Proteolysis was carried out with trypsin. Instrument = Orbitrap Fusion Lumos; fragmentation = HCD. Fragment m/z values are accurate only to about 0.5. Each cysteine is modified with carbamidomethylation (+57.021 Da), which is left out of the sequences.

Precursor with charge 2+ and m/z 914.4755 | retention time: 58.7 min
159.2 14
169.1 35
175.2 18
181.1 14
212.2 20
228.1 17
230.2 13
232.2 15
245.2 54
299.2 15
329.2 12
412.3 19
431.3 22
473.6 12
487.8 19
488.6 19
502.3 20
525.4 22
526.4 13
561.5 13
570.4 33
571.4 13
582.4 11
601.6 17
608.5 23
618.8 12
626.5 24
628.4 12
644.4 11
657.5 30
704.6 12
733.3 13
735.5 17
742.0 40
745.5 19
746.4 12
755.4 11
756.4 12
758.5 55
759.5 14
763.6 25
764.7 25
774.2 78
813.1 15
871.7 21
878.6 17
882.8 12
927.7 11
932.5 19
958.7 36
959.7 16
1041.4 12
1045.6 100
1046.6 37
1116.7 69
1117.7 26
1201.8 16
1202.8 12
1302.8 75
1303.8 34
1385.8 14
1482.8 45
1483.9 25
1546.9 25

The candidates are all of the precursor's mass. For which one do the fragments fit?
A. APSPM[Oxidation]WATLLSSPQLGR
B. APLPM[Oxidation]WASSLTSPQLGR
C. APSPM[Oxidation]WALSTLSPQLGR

APLPM[Oxidation]WASSLTSPQLGR, option B.

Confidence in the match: 99%
Peak labels:
159.2,immonium W
169.1,b2
175.2,y1
232.2,y2
526.4,b5
570.4,y5
571.4,y5 M+1
657.5,y6
755.4,a7
758.5,y7
759.5,y7 M+1
774.2,y14^2
871.7,y8
958.7,y9
959.7,y9 M+1
1045.6,y10
1046.6,y10 M+1
1116.7,y11
1117.7,y11 M+1
1302.8,y12
1303.8,y12 M+1
1546.9,y14